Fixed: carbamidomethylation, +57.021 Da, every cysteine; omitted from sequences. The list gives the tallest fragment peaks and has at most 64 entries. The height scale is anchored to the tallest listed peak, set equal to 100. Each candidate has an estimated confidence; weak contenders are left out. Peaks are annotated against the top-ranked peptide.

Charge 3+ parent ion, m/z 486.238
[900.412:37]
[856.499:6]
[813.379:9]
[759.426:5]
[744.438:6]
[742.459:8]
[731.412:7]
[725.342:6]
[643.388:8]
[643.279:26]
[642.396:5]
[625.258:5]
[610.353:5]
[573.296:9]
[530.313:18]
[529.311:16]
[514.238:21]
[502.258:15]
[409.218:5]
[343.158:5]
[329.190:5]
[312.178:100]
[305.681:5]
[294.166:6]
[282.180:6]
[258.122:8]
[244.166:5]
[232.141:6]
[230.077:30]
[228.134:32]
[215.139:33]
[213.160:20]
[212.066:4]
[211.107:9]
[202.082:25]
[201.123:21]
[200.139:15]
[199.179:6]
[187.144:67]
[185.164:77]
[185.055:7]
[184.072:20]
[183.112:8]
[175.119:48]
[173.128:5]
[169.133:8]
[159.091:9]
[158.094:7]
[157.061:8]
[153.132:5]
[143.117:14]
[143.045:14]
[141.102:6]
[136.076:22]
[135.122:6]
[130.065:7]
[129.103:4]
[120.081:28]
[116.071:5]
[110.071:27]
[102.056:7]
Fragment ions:
175.119: y1
312.178: y2
514.238: y4
643.279: y5
813.379: y7
900.412: y8
230.077: b2
343.158: b3
158.094: y1-NH3
294.166: y2-H2O
625.258: y5-H2O
212.066: b2-H2O
202.082: a2
102.056: Imm-E
110.071: Imm-H
Top hit: NDITLSGLESDHR
Probability correct: 99%
Mods: none; Elemental formula: C59H97N19O24; Calculated mass: 1455.6954 Da; Source protein: Tenascin-X (TNXB, P22105); Residues: 1932-1944; Precursor neutral mass: 1455.692 Da; Order not shown by the fragments: N1-D2, T4-L5, G7-L8, S10-D11

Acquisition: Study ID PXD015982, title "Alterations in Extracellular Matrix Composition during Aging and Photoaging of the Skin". This sample is of Homo sapiens origin. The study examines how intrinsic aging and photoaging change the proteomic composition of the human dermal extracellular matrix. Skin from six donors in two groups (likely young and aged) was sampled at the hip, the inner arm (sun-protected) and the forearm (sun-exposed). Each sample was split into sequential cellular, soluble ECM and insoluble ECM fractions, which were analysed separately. Sample details: material: skin, inner arm (sun-protected). The proteins underwent trypsin digestion. These spectra were measured on LTQ Orbitrap Velos.